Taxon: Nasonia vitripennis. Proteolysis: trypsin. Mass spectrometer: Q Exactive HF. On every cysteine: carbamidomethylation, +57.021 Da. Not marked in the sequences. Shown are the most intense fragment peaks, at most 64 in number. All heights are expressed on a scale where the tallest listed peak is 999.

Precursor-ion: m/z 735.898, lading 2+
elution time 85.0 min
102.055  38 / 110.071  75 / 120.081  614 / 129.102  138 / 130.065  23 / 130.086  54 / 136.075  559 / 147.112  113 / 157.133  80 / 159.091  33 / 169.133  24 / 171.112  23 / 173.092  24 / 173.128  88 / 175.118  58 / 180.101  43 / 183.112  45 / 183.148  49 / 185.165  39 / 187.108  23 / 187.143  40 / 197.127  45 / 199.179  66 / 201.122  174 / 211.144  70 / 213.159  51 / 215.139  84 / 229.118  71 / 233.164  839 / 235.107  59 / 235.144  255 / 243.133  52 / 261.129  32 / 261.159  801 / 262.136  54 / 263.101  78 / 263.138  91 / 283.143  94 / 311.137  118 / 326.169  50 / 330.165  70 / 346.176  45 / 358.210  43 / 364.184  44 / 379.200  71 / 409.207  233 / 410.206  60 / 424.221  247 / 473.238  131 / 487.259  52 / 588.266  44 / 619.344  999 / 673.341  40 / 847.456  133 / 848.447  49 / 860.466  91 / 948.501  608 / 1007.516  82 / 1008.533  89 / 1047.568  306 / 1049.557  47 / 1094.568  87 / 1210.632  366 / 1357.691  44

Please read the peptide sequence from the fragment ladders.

The precursor's neutral mass is 1469.781 Da, given m/z 735.898 and charge 2+.

From the C-terminus, the y series, with water plus one proton (19.018) as its origin:
y1 147.112: +128.094 = K
y2 262.136: +115.024 = D
y3 409.207: +147.071 = F
y5 619.344: +210.137 = tentatively L/I + P, order unknown
y7 847.456: +228.112 = tentatively D + L/I, or E + V, or M + P, order unknown
y8 948.501: +101.045 = T
y9 1047.568: +99.067 = V
y10 1210.632: +163.064 = Y
y11 1357.691: +147.059 = F
End of the y ladder to MH+: 113.10 = L/I

b ions in order from the N-terminus, measured from a proton (1.007):
b2 261.159: +260.152 = tentatively F + L/I, order unknown
b3 424.221: +163.062 = Y

Putting the steps together: LFYVT[gap 228.112][gap 210.137]FDK. This is not a full sequence. Mass does not tell L from I, so L stands for either.

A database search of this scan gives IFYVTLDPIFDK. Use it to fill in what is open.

228.112: LD, 228.111 by calculation
210.137: PI, 210.137 by calculation
Total: 1469.781 Da calculated, 1469.781 Da from the precursor.

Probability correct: 99%
What each peak is: y5+ = 619.34; a2+ = 233.16; b2+ = 261.16; imm F = 120.08; y8+ = 948.50; imm Y = 136.08; y10+ = 1210.63; y9+ = 1047.57; YV-CO internal = 235.14; b3+ = 424.22; y3+ = 409.21; VT internal = 201.12; y1-H2O+ = 129.10; y7+ = 847.46; DPIF internal = 473.24; FY internal = 311.14; y1+ = 147.11; FY-CO internal = 283.14; YV internal = 263.14; VT-CO internal = 173.13; TL internal = 215.14; FD internal = 263.10; LD internal = 229.12; PI internal = 211.14; TLD internal = 330.17; FYV internal = 410.21; FD-CO internal = 235.11; y1-NH3+ = 130.09; y2+ = 262.14; LDP internal = 326.17; PI-CO internal = 183.15; YVT-H2O internal = 346.18; VT-H2O internal = 183.11; TL-H2O internal = 197.13; y11+ = 1357.69; YVT internal = 364.18; PIF internal = 358.21; TL-CO internal = 187.14